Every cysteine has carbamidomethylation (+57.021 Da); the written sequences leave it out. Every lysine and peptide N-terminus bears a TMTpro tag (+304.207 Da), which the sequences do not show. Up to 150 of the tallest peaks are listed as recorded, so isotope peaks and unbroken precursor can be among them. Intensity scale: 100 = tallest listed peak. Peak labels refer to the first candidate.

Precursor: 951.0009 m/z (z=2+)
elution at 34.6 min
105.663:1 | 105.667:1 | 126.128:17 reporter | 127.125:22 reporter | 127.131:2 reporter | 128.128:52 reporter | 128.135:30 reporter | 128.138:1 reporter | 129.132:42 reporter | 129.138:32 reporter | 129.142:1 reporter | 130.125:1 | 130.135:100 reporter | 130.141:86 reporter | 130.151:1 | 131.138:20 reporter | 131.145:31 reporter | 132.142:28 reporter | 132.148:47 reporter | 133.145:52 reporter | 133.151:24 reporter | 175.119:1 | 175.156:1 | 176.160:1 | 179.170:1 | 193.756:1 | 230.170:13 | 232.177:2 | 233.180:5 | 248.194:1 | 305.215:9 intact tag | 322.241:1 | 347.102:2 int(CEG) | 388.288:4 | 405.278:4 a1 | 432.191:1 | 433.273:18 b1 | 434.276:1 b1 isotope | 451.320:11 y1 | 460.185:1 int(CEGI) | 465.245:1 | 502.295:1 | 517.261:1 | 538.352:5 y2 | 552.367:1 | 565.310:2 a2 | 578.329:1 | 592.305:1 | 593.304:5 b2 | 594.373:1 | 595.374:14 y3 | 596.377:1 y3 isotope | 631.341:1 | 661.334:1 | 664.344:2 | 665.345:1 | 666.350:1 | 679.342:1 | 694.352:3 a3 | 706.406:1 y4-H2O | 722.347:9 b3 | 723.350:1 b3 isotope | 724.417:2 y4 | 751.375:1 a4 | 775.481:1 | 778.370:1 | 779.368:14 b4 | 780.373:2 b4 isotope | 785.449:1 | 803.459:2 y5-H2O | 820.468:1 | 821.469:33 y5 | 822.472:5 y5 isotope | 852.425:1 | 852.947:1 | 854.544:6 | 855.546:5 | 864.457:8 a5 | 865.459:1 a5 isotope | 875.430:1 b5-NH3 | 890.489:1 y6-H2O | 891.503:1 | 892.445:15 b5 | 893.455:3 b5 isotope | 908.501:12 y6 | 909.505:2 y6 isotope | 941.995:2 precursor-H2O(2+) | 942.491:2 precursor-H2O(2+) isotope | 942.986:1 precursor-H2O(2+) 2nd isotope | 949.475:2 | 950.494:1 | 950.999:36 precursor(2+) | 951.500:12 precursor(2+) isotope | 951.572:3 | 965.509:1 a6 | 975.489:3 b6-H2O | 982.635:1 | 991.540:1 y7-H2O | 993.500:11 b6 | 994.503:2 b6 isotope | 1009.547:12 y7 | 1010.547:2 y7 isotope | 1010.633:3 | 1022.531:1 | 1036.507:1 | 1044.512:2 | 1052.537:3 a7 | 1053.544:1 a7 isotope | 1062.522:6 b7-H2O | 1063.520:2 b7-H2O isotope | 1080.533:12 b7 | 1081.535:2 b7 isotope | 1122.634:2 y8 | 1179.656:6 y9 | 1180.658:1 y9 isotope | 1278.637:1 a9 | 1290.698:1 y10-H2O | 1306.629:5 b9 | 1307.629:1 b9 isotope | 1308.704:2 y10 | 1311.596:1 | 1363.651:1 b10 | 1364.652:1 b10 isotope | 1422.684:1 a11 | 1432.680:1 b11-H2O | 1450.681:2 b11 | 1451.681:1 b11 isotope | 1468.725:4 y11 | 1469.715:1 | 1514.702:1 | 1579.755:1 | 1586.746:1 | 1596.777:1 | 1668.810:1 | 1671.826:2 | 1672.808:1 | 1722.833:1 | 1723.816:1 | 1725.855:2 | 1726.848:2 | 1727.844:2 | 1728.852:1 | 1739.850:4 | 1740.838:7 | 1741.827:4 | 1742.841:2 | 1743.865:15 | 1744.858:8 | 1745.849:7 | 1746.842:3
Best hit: QCEGITSPEGSK (99%)
Modified residues: only the fixed ones
Chemical formula: C67[13C]14H135N17[15N]4O28S
Theoretical neutral mass: 1899.9857 Da
Bond coverage: 11 of 11
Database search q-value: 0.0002
From protein: Protein phosphatase methylesterase 1 (PPME1, Q9Y570)
Organism: Homo sapiens

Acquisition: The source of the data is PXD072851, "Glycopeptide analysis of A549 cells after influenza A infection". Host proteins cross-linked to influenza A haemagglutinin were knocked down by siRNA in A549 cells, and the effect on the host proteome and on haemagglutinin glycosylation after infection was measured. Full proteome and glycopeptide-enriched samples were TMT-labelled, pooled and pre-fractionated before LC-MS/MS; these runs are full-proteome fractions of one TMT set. Recorded for this sample: organism: Homo sapiens; influenza A virus; strain: A549; material: cells; fraction: F14. The protein sample was treated with trypsin for digestion. Acquired with HCD fragmentation.